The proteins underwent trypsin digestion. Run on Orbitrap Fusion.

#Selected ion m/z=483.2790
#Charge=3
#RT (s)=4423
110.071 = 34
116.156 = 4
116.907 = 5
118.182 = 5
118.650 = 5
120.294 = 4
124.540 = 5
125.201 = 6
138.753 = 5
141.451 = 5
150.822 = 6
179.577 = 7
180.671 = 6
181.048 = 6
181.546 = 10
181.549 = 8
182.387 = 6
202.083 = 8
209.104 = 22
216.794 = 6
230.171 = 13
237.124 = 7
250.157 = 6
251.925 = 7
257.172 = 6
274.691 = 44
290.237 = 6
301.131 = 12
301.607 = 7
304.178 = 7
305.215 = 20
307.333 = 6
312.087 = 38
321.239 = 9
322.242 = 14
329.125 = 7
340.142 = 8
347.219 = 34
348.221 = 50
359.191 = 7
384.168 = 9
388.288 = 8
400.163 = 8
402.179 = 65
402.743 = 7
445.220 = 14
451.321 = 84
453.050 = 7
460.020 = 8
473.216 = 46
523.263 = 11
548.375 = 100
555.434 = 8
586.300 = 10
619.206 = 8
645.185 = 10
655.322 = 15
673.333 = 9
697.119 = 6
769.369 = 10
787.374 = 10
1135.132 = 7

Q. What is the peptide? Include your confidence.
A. TYHALSNLPK(tmtpro) (99%)

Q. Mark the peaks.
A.
H immonium 110.07
internal SN 202.08
internal HA 209.10
a(2) 237.12
y(2)²⁺ 274.69
internal YH 301.13
whole tag 305.22
b(3)-H2O 384.17
b(3) 402.18
a(4) 445.22
y(1) 451.32
b(4) 473.22
y(2) 548.38
b(5) 586.30
b(6)-H2O 655.32
b(6) 673.33
b(7)-H2O 769.37
b(7) 787.37